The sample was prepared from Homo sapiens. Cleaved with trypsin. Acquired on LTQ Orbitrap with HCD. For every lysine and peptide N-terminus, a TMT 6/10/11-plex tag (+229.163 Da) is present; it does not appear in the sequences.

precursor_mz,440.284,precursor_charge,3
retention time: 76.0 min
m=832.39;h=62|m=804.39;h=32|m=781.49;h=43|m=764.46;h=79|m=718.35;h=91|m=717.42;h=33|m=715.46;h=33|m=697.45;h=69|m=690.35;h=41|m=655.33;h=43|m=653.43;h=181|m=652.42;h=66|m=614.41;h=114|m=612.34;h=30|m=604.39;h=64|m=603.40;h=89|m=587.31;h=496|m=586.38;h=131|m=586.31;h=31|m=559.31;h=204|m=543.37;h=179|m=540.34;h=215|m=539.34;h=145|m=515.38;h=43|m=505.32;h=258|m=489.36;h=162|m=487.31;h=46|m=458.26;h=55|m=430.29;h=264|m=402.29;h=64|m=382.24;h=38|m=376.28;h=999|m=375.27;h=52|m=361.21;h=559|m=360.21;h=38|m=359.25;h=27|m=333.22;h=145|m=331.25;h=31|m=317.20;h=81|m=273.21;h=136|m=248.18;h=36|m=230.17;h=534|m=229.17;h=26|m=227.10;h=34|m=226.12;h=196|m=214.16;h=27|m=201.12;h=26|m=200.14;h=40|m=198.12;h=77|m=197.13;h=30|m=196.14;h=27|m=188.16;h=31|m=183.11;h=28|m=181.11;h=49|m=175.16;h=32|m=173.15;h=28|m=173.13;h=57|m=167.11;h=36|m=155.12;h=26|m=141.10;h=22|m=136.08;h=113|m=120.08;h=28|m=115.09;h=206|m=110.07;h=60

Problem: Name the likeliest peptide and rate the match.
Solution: SLIATVEK (0.99)

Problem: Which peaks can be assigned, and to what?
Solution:
* 376.28 = y1
* 505.32 = y2
* 604.39 = y3
* 317.20 = b1
* 430.29 = b2
* 543.37 = b3
* 614.41 = b4
* 715.46 = b5
* 359.25 = y1-NH3
* 487.31 = y2-H2O
* 586.38 = y3-H2O
* 697.45 = b5-H2O
* 402.29 = a2
* 515.38 = a3
* 230.17 = tag ion

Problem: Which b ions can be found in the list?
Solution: b1, b2, b3, b4 and b5.

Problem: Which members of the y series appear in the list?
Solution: y1, y2 and y3.

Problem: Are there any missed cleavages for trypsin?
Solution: The peptide contains none.

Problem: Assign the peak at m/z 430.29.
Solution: The ion at m/z 430.29 is b2, corresponding to the first 2 residues (SL), charge 1+.